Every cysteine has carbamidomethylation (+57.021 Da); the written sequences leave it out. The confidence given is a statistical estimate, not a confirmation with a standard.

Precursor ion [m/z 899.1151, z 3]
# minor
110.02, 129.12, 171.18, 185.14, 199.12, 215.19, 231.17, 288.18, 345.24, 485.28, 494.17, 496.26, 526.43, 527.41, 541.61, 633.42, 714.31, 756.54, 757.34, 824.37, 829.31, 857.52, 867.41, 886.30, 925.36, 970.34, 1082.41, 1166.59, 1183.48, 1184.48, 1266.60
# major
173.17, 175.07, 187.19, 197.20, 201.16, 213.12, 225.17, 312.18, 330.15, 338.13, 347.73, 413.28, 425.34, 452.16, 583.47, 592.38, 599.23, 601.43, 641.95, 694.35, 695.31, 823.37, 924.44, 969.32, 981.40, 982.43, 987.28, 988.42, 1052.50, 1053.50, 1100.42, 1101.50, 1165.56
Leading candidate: SHINFDDGTITVETIAGTEPTAHLR [almost certain, 99%]
Elemental formula: C116H183N33O41
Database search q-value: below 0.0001
What each peak is:
* 981.40 = y9
* 1052.50 = y10
* 694.35 = y6
* 225.17 = b2
* 1053.50 = y10 isotope
* 982.43 = y9 isotope
* 987.28 = b9
* 601.43 = b11 2+
* 338.13 = b3
* 695.31 = y6 isotope
* 583.47 = y11 2+
* 641.95 = b12-H2O 2+
* 924.44 = y8
* 175.07 = y1
* 988.42 = b9 isotope
* 1165.56 = y11
* 823.37 = y7
* 969.32 = b9-H2O
* 213.12 = y3 2+
* 1100.42 = b10
* 452.16 = b4
* 347.73 = y6 2+
* 599.23 = b5
* 425.34 = y3
* 829.31 = b7
* 1183.48 = b11-H2O
* 886.30 = b8
* 1266.60 = y12
* 1082.41 = b10-H2O
* 925.36 = y8 isotope
* 714.31 = b6
* 496.26 = y4
* 110.02 = imm H
* 1166.59 = y11 isotope
* 494.17 = b9 2+
* 288.18 = y2

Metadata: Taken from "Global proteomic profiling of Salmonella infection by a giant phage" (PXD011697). Taxon: Salmonella phage SPN3US. The sample: material: cells; medium: M9CA medium with glucose. Digestion was done with trypsin. Note that the instrument was Orbitrap Fusion Lumos. Fragment m/z values are accurate only to about 0.5.